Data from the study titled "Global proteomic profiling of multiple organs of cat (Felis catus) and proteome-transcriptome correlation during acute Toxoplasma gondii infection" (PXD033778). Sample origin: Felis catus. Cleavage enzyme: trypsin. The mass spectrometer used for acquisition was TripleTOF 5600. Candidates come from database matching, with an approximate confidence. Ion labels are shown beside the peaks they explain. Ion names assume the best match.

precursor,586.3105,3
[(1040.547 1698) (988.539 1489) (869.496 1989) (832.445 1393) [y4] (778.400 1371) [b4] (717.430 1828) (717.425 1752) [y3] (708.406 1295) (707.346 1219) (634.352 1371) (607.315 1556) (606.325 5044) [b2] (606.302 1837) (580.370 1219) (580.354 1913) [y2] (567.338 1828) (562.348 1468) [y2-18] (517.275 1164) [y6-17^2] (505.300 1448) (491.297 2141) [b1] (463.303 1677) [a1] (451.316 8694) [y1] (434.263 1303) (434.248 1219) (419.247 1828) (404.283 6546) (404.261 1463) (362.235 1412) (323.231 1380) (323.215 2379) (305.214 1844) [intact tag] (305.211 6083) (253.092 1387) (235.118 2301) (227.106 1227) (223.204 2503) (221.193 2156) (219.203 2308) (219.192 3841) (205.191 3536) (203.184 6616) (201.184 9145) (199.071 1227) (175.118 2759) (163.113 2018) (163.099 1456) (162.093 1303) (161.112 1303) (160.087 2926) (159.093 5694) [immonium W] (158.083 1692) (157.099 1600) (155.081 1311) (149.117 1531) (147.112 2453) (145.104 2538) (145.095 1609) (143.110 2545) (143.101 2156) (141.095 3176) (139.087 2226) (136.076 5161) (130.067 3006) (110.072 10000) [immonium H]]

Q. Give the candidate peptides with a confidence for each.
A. [+304.2054]-WDTAFDHEK[+304.2054] - confident

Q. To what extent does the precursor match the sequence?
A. Expected m/z 586.3087; deviation +3.1 ppm.

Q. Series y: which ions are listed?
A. y1, y2, y3 and y4.

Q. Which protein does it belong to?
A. DNA mismatch repair protein (MSH6, A0ABI7X665), residues 910 to 918.